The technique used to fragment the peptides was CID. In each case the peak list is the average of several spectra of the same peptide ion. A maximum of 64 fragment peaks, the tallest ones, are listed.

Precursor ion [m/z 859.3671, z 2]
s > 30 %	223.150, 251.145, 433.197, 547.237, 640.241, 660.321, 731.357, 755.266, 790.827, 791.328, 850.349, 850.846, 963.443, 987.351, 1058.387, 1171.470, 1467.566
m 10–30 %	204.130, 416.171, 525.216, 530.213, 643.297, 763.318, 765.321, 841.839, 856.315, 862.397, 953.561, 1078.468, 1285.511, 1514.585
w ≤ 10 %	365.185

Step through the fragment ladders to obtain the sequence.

The 2+ precursor ion, m/z 859.3671, has neutral mass 1716.720 Da.

Start at 19.018 (water plus a proton) and follow the y series from the C-terminus:
y2 204.130: +185.112 = a gap that may be G + K (this step gives no order)
y4 433.197: +229.067 = a gap that may be D + N (this step gives no order)
y5 547.237: +114.040 = N
y6 660.321: +113.084 = L/I
y7 731.357: +71.036 = A
y8 862.397: +131.040 = M
y9 963.443: +101.046 = T
y10 1078.468: +115.025 = D
y 1467.566: +389.098 = a stretch that the mass alone does not identify
Delta (MH+ - last y): 250.16 = a gap that may be H + L/I (this step gives no order)

The b-ion series, read from the N-terminus, with a start of 1.007 (one proton):
b2 251.145: +250.138 = a gap that may be H + L/I (this step gives no order)
b 365.185: +114.040 = perhaps N, or G + G
b 525.216: +160.031 = a gap that may be C + G (this step gives no order)
b 640.241: +115.025 = D
b 755.266: +115.025 = D
b 856.315: +101.049 = T
b 987.351: +131.036 = M
b 1058.387: +71.036 = A
b 1171.470: +113.083 = L/I
b 1285.511: +114.041 = N
b 1514.585: +229.074 = a gap that may be D + N (this step gives no order)
End of the b ladder to MH+ - H2O: 185.13 = a gap that may be G + K (this step gives no order)

Partial sequence: [250.138][114.040][160.031]DDTMALN[229.074][185.112]. L = Leu or Ile.

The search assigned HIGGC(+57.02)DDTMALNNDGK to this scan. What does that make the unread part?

250.138 = HI (calculated 250.143)
114.040 = GG (calculated 114.043)
160.031 = C(+57.02) (calculated 160.031)
229.074 = ND (calculated 229.070)
185.112 = GK (calculated 185.116)
The peptide's calculated mass is 1716.720 Da.

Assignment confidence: 99%
Matched peaks:
parent-17^2+ 850.846
y(5) 547.237
y(6) 660.321
parent-18^2+ 850.349
b(2) 251.145
y(7) 731.357
y(14) 1467.566
b(10) 1058.387
y(15)^2+ M+1 791.328
b(7) 755.266
b(11) 1171.470
a(2) 223.150
y(15)^2+ 790.827
b(9) 987.351
b(6) 640.241
y(9) 963.443
y(4) 433.197
y(8) 862.397
y(5)-17 530.213
y(10) 1078.468
b(8) 856.315
y(6)-17 643.297
b(5) 525.216
y(4)-17 416.171
b(14) 1514.585
y(2) 204.130
b(12) 1285.511
b(4) 365.185